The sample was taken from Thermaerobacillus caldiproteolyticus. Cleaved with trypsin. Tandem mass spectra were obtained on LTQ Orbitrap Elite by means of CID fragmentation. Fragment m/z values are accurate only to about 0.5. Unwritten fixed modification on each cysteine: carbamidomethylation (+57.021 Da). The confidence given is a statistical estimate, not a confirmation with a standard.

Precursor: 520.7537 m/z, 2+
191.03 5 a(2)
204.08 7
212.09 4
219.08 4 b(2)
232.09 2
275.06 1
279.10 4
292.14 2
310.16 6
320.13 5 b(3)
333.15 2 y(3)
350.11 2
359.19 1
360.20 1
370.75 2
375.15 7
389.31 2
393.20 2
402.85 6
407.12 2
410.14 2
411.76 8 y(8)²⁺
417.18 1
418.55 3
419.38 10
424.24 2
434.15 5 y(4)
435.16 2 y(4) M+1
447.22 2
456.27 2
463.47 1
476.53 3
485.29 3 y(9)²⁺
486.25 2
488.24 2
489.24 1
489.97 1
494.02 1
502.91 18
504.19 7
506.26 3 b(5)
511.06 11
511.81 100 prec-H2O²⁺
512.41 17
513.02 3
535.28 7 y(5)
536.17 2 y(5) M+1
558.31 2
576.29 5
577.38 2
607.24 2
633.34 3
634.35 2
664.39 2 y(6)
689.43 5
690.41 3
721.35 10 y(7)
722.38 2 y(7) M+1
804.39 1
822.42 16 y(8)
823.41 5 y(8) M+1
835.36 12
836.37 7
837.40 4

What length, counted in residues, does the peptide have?
Length: 10 residues.

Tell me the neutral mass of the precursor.
The value is 1039.493 Da, the product of (m/z − 1.00728) and 2.

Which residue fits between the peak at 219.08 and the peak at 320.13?
Subtraction gives 101.05, which matches the residue mass of threonine (T) (101.05).

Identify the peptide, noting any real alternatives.
AFTGETTTGR (0.99)

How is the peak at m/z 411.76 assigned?
At m/z 411.76 the ion is y(8)²⁺, which denotes the last 8 residues (TGETTTGR), charge 2+.